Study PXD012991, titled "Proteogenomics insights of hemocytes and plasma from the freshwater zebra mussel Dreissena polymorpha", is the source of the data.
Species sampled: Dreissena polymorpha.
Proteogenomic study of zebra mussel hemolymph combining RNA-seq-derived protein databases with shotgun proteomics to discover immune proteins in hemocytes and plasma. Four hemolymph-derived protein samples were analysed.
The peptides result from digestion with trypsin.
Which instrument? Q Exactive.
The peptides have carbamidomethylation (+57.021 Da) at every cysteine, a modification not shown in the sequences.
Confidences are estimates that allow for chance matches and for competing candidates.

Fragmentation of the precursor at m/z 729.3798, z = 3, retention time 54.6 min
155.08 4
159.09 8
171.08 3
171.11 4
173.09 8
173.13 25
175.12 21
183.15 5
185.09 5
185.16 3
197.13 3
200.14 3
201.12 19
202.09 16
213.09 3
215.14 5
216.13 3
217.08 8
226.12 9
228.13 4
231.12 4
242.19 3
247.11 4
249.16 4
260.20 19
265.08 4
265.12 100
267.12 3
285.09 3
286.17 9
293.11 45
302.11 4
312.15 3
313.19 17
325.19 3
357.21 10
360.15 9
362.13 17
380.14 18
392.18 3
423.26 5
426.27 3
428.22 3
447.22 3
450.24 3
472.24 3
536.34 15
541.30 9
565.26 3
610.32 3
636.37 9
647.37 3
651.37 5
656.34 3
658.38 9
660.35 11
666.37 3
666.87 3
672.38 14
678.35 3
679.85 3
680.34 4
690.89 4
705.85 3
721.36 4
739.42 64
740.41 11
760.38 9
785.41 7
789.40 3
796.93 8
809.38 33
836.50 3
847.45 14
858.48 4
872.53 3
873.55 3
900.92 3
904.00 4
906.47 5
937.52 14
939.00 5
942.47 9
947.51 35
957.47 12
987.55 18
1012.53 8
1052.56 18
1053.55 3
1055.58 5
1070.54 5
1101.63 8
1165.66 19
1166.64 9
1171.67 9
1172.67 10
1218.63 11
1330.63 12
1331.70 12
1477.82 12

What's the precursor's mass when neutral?
M = (m/z − 1.00728) × 3 = 2185.118 Da.

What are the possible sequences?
{"YESLTDPSKLDTGKDLYIK": 0.99}

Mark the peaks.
{"173.13": "SL-CO internal", "185.09": "PS internal", "197.13": "LT-H2O internal", "201.12": "SL internal", "213.09": "DP internal", "215.14": "LT internal", "216.13": "SK internal", "217.08": "ES internal", "242.19": "y2-H2O", "260.20": "y2", "265.12": "a2", "293.11": "b2", "313.19": "PSK internal", "357.21": "KLD internal", "362.13": "b3-H2O", "380.14": "b3", "392.18": "DLY internal", "423.26": "y3", "426.27": "PSKL internal", "428.22": "DPSK internal", "536.34": "y4", "541.30": "PSKLD internal", "647.37": "y11^2", "651.37": "y5", "690.89": "y12^2", "739.42": "y13^2", "796.93": "y14^2", "836.50": "y7", "847.45": "y15^2", "904.00": "y16^2", "937.52": "y8", "939.00": "y17-NH3^2", "947.51": "y17^2", "1052.56": "y9", "1165.66": "y10", "1477.82": "y13"}